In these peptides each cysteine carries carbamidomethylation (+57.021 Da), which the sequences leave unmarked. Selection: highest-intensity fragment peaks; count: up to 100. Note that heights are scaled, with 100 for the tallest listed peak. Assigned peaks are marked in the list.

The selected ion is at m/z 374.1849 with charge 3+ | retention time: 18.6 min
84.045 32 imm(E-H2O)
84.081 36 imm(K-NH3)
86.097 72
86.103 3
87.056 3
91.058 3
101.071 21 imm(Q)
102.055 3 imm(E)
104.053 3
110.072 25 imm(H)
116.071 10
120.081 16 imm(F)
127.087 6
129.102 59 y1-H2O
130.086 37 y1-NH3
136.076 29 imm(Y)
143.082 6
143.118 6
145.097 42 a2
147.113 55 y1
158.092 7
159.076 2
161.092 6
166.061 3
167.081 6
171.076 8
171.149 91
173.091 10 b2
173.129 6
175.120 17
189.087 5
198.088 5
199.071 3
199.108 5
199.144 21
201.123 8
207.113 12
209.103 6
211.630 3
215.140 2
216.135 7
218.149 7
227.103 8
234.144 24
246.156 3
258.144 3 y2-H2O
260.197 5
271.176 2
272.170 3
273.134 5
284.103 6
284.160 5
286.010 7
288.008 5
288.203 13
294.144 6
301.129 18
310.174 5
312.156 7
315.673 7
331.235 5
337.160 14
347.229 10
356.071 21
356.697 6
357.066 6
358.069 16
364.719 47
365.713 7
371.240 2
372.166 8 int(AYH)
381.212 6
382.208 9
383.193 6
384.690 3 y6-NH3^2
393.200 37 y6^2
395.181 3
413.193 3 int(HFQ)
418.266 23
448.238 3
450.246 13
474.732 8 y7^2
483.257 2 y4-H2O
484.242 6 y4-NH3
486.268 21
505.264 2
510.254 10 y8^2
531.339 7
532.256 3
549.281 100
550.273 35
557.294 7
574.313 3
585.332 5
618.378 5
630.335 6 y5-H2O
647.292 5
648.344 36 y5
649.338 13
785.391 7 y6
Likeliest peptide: TAYHFQPEK (prob. 98%)
Elemental formula: C52H73N13O15; Calculated mass: 1119.5349 Da; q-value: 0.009; Precursor neutral mass: 1119.533 Da

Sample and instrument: The peptides come from proteins digested with trypsin. Spectra were acquired on Q Exactive HF.